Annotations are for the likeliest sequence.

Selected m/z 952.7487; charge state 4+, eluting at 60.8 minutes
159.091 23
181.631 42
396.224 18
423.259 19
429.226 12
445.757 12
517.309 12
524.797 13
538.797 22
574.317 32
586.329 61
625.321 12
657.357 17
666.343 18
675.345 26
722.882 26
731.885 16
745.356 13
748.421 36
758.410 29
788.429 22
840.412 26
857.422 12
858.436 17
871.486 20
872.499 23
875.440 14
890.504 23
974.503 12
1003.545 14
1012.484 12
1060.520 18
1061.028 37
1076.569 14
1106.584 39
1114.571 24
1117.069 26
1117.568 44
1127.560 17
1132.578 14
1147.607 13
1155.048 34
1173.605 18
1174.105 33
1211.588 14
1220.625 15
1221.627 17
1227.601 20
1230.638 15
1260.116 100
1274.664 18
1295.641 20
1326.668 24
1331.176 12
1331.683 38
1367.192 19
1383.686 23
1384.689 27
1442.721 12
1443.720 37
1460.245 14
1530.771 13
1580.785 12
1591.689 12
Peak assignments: 1117.568 is y19²⁺ isotope; 1106.584 is y9; 1331.683 is b12-H2O; 1061.028 is y18²⁺ isotope; 748.421 is y6; 1174.105 is y20²⁺ isotope; 574.317 is b10²⁺; 1384.689 is y11 isotope; 1117.069 is y19²⁺; 722.882 is b13-H2O²⁺; 675.345 is b12²⁺; 159.091 is imm W; 890.504 is b8; 1383.686 is y11; 872.499 is b8-H2O; 788.429 is b14²⁺; 538.797 is b9²⁺; 423.259 is y3; 1173.605 is y20²⁺; 1060.520 is y18²⁺; 666.343 is b12-H2O²⁺; 396.224 is b7²⁺; 1221.627 is y21-NH3²⁺; 731.885 is b13²⁺; 1220.625 is y10; 1530.771 is b27²⁺; 445.757 is b8²⁺; 1331.176 is y23²⁺
Proposed sequence: KPVDLHTVWAN(+0.98)SIILSADVNHLYNPNFPEVYLK
ID confidence: high
Mods: deamidation on N11; Chemical formula: C178H267N43O50; Intensity explained: 47%; Protein match: Vacuolar aminopeptidase 1 (APE1, P14904); Protein positions: 368-400; Protein's organism: Saccharomyces cerevisiae; Precursor neutral mass: 3806.966 Da; Order not shown by the fragments: K1-T7, N11-S12, S16-L22, P25-F27, P28-V30, Y31-K33

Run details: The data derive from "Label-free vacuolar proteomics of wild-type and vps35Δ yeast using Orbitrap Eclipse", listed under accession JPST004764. Organism(s): Saccharomyces cerevisiae. Recorded for this sample: strain: BY4741; material: isolated vacuoles; genotype: vps35 deletion; time: stationary phase. The peptides result from digestion with trypsin. MS instrument: Orbitrap Eclipse | fragmentation: HCD.